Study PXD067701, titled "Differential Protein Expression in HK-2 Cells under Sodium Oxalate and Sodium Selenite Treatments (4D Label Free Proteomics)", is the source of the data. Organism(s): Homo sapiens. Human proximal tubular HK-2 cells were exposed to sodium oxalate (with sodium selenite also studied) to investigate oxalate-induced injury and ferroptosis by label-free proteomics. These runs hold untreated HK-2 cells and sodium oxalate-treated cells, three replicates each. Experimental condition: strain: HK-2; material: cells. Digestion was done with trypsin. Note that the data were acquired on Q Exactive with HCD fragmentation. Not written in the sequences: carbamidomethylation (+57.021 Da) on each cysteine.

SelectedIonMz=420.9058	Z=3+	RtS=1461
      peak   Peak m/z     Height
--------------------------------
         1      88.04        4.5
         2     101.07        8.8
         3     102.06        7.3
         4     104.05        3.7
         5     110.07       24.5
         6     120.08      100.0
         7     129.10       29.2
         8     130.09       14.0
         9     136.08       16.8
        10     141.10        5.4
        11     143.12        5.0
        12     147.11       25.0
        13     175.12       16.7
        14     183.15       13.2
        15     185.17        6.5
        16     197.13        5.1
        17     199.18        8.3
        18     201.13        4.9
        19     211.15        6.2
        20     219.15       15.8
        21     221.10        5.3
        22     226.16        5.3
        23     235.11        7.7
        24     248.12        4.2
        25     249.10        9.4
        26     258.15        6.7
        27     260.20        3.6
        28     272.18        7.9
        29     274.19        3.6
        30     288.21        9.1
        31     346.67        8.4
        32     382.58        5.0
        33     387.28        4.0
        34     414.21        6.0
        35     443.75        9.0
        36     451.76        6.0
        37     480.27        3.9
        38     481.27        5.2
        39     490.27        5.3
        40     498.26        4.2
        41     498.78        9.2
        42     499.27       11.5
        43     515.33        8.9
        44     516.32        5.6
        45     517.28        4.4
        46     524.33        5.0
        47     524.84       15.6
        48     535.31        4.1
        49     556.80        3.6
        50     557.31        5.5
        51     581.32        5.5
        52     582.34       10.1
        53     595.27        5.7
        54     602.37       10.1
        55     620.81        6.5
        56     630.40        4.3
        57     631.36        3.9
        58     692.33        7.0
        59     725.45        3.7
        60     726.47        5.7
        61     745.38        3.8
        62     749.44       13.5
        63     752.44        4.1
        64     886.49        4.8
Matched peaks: 120.08 = imm F; 110.07 = imm H; 175.12 = y1; 219.15 = a2; 749.44 = y6; 499.27 = y8-NH3²⁺; 602.37 = y5; 498.78 = y8-H2O²⁺; 443.75 = y7²⁺; 515.33 = y4; 101.07 = imm Q; 557.31 = y9²⁺; 886.49 = y7; 387.28 = y3; 274.19 = y2
Leading candidate: FVQHFSQIVR (confident)
PTMs: none
Elemental formula: C59H89N17O14
Precursor mass error: +14.3 ppm
Source protein: Farnesyl pyrophosphate synthase (FDPS, P14324)
Protein positions: 83-92